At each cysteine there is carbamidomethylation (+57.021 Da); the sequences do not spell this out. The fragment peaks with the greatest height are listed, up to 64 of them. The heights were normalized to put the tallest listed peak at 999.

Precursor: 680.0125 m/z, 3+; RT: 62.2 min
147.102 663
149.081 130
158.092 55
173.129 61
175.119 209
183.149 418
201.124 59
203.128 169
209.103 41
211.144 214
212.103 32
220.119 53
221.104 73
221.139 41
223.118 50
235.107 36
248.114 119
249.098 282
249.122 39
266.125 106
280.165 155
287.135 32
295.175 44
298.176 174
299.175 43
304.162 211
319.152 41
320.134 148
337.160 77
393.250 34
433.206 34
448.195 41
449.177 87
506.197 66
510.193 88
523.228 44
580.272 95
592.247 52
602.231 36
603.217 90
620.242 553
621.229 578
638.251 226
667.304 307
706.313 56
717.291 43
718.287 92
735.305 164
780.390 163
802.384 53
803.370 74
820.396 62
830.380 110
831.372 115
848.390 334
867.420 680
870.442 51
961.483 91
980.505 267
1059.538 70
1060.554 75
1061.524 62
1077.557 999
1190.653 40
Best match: QHAEGDPIIPLSISFEER 99%
PTMs: none
Elemental formula: C90H140N24O30
Monoisotopic mass: 2037.0167 Da
Intensity explained: 77%
Bonds covered: 15 of 17
Protein: Obg-like ATPase 1 (MMYC01_206335, A0A175W112)
Location: 254-271
Order taken from the database: Q1-H2, E4-G5
Labelled peaks:
175.119 → y1 +R
304.162 → y2 +E
433.206 → y3 +E
580.272 → y4 +F
667.304 → y5 +S
780.390 → y6 +I
867.420 → y7 +S
980.505 → y8 +L
1077.557 → y9 +P
266.125 → b2 +QH
337.160 → b3 +A
523.228 → b5 +EG
638.251 → b6 +D
735.305 → b7 +P
848.390 → b8 +I
961.483 → b9 +I
158.092 → y1-NH3
287.135 → y2-NH3
1059.538 → y9-H2O
248.114 → b2-H2O
249.098 → b2-NH3
319.152 → b3-H2O
320.134 → b3-NH3
448.195 → b4-H2O
449.177 → b4-NH3
506.197 → b5-NH3
620.242 → b6-H2O
621.229 → b6-NH3
717.291 → b7-H2O
830.380 → b8-H2O
820.396 → a8
173.129 → internal LS-CO
183.149 → internal PI-CO
201.124 → internal LS
209.103 → internal HA
211.144 → internal PI
235.107 → internal SF
280.165 → internal PLS-H2O
298.176 → internal PLS

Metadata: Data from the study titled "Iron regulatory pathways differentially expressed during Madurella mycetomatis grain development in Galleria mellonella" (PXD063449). Sample species: Madurella mycetomatis. The sample: strain: MM55; material: mycelia; treatment: iron limitation; time: 7 days; medium: iron-deplete yeast nitrogen base with glucose and glutamine, pH 6.5; extract: SDS lysate, FASP tryptic digest. The digest was prepared with trypsin. Acquisition details: instrument Q Exactive, fragmentation HCD.